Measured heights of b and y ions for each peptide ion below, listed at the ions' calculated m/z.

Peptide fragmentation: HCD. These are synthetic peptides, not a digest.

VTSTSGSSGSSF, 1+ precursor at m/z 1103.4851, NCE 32
201.1234: 40% [b2]
253.1183: 63% [y2]
484.2038: 47% [y5]
620.2886: 44% [b7]
628.2573: 62% [y7]
715.2893: 100% [y8]
816.3370: 33% [y9]

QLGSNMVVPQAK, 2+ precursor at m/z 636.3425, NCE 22
147.1128: 4% [y1]
218.1499: 4% [y2]
242.1499: 18% [b2]
299.1714: 3% [b3]
346.2085: 1% [y3]
386.2034: 2% [b4]
443.2613: 100% [y4]
443.7444: 1% [y8(2+)]
500.2463: 2% [b5]
542.3297: 35% [y5]
631.2868: 3% [b6]
641.3981: 25% [y6]
730.3552: 5% [b7]
772.4386: 13% [y7]
829.4236: 11% [b8]
886.4815: 8% [y8]
973.5135: 4% [y9]
1030.5350: 32% [y10]
1125.5721: 2% [b11]

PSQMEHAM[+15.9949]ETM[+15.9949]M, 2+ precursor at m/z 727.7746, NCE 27
150.0583: 21% [y1]
185.0921: 28% [b2]
297.0937: 95% [y2]
398.1414: 85% [y3]
464.6862: 36% [b8(2+)]
529.2075: 55% [b9(2+)]
579.7313: 85% [b10(2+)]
653.2490: 95% [b11(2+)]
710.2927: 39% [b6]
928.3652: 60% [b8]
1057.4077: 100% [b9]
1158.4554: 56% [b10]

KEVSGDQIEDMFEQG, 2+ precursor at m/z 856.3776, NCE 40
204.0979: 78% [y2]
258.1448: 27% [b2]
333.1405: 4% [y3]
357.2133: 54% [b3]
372.6798: 8% [b7(2+)]
444.2453: 21% [b4]
616.2937: 71% [b6]
744.3522: 100% [b7]
857.4363: 47% [b8]
986.4789: 18% [b9]
1101.5059: 94% [b10]
1232.5464: 15% [b11]

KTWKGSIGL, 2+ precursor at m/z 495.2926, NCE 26
132.1019: 26% [y1]
189.1234: 30% [y2]
230.1499: 8% [b2]
302.2074: 5% [y3]
389.2395: 2% [y4]
401.2345: 19% [b7(2+)]
416.2292: 13% [b3]
429.7452: 14% [b8(2+)]
446.2609: 3% [y5]
544.3242: 10% [b4]
574.3559: 16% [y6]
601.3456: 4% [b5]
688.3777: 6% [b6]
760.4352: 48% [y7]
801.4617: 26% [b7]
858.4832: 19% [b8]
861.4828: 100% [y8]